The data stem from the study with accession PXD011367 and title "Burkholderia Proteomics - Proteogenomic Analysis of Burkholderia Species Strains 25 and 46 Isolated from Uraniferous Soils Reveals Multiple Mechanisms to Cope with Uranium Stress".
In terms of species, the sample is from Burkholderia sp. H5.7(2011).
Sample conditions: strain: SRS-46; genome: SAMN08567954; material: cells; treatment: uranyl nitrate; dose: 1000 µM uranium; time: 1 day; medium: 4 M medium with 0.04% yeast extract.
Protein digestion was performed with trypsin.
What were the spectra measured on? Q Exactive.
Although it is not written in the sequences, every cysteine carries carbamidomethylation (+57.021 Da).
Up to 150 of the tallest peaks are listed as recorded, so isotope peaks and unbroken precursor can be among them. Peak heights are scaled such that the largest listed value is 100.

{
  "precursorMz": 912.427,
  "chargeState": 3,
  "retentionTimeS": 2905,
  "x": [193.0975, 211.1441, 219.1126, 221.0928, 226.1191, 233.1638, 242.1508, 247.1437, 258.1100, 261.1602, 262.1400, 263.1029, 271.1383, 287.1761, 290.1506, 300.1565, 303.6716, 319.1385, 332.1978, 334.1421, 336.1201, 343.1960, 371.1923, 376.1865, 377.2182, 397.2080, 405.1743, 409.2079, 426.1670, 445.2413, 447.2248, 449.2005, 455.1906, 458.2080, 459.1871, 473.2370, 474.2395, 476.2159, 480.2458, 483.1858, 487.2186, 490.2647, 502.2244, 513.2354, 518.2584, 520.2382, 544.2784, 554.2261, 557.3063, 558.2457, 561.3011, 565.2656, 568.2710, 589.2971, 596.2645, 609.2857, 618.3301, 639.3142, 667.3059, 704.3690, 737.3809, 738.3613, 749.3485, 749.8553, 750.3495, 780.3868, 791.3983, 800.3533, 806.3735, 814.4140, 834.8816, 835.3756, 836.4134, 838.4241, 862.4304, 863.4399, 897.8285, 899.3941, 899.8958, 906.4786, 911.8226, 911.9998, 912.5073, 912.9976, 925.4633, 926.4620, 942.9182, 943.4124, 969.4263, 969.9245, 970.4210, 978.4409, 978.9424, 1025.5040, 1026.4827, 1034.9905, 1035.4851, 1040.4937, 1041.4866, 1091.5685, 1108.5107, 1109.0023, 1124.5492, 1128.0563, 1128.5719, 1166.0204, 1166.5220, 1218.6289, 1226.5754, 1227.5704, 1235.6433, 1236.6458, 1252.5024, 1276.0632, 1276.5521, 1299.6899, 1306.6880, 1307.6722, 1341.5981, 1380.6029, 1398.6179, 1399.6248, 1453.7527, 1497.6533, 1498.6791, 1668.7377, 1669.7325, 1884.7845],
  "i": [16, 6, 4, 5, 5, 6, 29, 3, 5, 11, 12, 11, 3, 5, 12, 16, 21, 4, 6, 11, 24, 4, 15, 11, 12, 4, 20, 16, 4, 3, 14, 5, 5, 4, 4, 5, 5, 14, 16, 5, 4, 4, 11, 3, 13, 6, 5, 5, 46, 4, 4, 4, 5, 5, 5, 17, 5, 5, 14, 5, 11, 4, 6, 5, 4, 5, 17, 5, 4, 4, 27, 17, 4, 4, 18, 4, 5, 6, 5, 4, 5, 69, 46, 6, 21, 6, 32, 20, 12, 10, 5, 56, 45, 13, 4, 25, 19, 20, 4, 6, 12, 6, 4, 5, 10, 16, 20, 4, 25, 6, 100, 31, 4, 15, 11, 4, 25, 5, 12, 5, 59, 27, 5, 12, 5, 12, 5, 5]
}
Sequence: ALGYDFIASEGNVGDWDSTKEAFDK (prob. 0.99)
Molecular formula: C122H175N29O43
Explained intensity: 53%
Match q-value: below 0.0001
Observed mass: 2734.259 Da
Residues whose order the peaks leave open: A1-L2, D24-K25
Annotation:
internal GY-28	193.0975
internal AF	219.1126
internal GY	221.0928
internal FI-28	233.1638
b3	242.1508
internal FI	261.1602
y2	262.1400
internal DF	263.1029
internal GNV	271.1383
internal FIA	332.1978
internal AFD	334.1421
internal GYD	336.1201
internal DFI	376.1865
y3	409.2079
internal YDF	426.1670
internal DFIA	447.2248
internal LGYD	449.2005
y4	480.2458
internal GYDF	483.1858
b5-18	502.2244
b5	520.2382
y5	609.2857
a6	639.3142
b6	667.3059
y6	737.3809
y13^2+	749.3485
y13^2+ M+1	749.8553
b7	780.3868
y14^2+	806.3735
y15^2+	834.8816
y15^2+ M+1	835.3756
y7	838.4241
y16^2+	899.3941
y16^2+ M+1	899.8958
y8	925.4633
y8 M+1	926.4620
y17^2+	942.9182
y17^2+ M+1	943.4124
y18-18^2+	969.4263
y18-18^2+ M+1	969.9245
y18-18^2+ M+2	970.4210
y18^2+	978.4409
y18^2+ M+1	978.9424
y19-17^2+	1026.4827
y19^2+	1034.9905
y19^2+ M+1	1035.4851
y9	1040.4937
y20^2+	1108.5107
y21^2+	1166.0204
y21^2+ M+1	1166.5220
y10	1226.5754
y10 M+1	1227.5704
y23^2+	1276.0632
y11	1341.5981
y12-18	1380.6029
y12	1398.6179
y12 M+1	1399.6248
y15	1668.7377
y15 M+1	1669.7325